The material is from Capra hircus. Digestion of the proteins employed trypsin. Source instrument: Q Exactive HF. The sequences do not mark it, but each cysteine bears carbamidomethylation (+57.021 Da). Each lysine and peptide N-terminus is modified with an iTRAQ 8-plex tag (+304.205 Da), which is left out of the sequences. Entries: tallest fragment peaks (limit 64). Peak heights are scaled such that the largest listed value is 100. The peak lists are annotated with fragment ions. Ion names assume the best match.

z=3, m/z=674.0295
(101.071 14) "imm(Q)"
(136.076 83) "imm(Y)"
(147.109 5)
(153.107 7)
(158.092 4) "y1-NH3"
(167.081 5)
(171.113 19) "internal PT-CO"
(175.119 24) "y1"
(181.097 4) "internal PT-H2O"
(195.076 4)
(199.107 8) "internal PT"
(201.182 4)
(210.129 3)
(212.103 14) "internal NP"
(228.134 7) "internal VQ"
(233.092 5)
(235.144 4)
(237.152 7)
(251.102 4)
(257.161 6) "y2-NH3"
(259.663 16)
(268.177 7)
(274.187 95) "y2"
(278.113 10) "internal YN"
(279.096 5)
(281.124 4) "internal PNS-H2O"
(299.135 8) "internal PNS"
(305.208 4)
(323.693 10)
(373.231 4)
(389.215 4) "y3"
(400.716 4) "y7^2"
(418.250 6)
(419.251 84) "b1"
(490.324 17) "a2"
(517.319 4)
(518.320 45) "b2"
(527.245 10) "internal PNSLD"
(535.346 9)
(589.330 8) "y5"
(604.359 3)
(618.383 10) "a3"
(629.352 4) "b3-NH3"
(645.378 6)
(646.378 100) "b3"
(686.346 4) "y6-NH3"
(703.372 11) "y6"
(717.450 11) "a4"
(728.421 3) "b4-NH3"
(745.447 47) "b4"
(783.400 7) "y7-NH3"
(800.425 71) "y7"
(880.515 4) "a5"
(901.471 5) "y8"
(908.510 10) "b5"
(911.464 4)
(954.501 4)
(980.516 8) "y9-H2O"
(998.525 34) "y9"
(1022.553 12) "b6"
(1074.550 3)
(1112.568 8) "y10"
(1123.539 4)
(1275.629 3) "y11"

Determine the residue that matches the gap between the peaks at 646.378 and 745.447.
gap=99.069; residue=valine (V); residue mass=99.068

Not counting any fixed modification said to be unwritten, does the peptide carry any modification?
Modifications to report: none.

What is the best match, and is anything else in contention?
NVQVYNPTPNSLDVR
Chance of being right: 99%
Not ruled out: none in contention

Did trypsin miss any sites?
Missed sites: 0.